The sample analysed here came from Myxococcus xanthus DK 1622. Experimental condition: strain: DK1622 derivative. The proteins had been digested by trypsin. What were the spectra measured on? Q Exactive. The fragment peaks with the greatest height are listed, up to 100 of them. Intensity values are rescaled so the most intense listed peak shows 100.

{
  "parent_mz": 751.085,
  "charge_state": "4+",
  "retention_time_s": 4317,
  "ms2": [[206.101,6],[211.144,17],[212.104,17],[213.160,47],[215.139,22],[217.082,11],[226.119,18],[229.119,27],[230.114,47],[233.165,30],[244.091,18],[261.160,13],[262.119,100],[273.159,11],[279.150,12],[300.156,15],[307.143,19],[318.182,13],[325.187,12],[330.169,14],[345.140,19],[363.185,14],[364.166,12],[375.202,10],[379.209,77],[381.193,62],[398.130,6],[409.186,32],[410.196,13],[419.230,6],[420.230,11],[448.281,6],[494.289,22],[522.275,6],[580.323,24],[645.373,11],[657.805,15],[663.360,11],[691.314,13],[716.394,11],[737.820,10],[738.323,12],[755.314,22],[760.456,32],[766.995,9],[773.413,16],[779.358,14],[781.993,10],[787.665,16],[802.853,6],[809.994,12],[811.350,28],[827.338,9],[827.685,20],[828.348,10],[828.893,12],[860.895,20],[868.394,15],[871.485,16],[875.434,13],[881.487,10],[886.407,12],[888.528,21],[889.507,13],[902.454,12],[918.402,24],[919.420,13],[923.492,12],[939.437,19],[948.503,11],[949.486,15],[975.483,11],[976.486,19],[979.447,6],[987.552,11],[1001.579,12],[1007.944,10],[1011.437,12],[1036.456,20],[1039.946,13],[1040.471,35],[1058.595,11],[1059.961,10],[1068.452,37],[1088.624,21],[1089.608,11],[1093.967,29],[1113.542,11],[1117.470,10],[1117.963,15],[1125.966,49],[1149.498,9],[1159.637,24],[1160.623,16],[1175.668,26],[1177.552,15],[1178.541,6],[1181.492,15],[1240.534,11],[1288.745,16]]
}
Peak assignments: 244.091 -> int(GGE), 262.119 -> b3, 318.182 -> int(GFI), 345.140 -> int(TQD), 379.209 -> y3, 381.193 -> a4, 409.186 -> b4, 419.230 -> int(GFIT), 522.275 -> b5, 657.805 -> y11²⁺, 691.314 -> y6-CH4SO, 737.820 -> y12²⁺, 738.323 -> y12²⁺+i, 755.314 -> y6, 779.358 -> y13-CH4SO²⁺, 802.853 -> y13-NH3²⁺, 811.350 -> y13²⁺, 827.338 -> y22³⁺, 828.893 -> y14-CH4SO²⁺, 860.895 -> y14²⁺, 868.394 -> y7, 875.434 -> y8-CH4SO, 886.407 -> y15-CH4SO²⁺, 918.402 -> y15²⁺, 939.437 -> y8, 976.486 -> y9-CH4SO, 1007.944 -> y18-CH4SO²⁺, 1011.437 -> y17²⁺, 1036.456 -> y19-CH4SO²⁺, 1039.946 -> y18²⁺, 1040.471 -> y9, 1059.961 -> y19-NH3²⁺, 1068.452 -> y19²⁺, 1093.967 -> y20-CH4SO²⁺, 1113.542 -> y10-CH4SO, 1117.470 -> y20-NH3²⁺, 1117.963 -> y20-NH3²⁺+i, 1125.966 -> y20²⁺, 1149.498 -> b12-NH3, 1177.552 -> y10, 1181.492 -> y21-NH3²⁺, 1240.534 -> y22²⁺
Possible peptides:
  GFGFITQDGGGEDVFC(cam)HHTAINM(ox)DGFR | 0.65
  GFGFLTQDGGGEDVFC(cam)HHTAINM(ox)DGFR | 0.30
Observed mass: 3000.311 Da